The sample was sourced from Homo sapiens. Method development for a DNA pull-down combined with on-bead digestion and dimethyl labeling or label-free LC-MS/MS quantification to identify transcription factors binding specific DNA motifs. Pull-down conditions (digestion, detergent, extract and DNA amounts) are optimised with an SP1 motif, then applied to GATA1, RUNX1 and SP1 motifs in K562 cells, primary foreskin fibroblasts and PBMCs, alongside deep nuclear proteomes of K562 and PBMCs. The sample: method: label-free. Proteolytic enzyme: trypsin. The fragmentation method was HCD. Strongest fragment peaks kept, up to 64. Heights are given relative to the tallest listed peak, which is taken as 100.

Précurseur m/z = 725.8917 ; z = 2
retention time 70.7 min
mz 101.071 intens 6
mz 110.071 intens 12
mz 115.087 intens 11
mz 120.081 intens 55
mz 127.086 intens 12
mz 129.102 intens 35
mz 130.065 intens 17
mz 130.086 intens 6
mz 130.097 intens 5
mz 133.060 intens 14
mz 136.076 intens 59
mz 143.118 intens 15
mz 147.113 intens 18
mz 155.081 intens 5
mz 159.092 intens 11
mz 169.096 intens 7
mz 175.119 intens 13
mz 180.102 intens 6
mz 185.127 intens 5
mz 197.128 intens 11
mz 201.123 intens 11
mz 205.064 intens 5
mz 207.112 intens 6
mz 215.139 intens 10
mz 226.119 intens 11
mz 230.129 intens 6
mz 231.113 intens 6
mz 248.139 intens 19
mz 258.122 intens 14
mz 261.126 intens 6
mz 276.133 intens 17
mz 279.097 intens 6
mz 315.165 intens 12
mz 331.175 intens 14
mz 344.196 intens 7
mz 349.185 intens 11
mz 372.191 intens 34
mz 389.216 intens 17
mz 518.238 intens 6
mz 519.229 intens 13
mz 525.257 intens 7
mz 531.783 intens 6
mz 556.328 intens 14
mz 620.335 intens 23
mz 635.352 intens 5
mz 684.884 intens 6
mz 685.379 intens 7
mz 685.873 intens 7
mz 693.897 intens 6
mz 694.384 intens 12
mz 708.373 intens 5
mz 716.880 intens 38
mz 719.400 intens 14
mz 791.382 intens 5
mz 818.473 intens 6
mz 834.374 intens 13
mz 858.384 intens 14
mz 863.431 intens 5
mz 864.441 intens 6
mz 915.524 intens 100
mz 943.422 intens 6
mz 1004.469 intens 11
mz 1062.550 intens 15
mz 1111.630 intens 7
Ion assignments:
- y1, 175.119
- y3, 349.185
- y6, 620.335
- y7, 719.400
- y8, 818.473
- y9, 915.524
- y10, 1062.550
- y10^2, 531.783
- b2, 276.133
- b3, 389.216
- y3-18, 331.175
- b2-18, 258.122
- b3-17, 372.191
- b4-18, 518.238
- b4-17, 519.229
- a1, 101.071
- a2, 248.139
- parent-18^2, 716.880
- int AI, 185.127
- int PV, 197.128
- int IS, 201.123
- int IM(ox), 261.126
- imm(F), 120.081
Peptide: QFIM(ox)PVVSAISSR
How sure: very strong
Formula: C64H107N17O19S
Error: +2.7 ppm
From protein: Histone-lysine N-methyltransferase 2A (KMT2A, Q03164)
Taxon: Homo sapiens
Observed mass: 1449.769 Da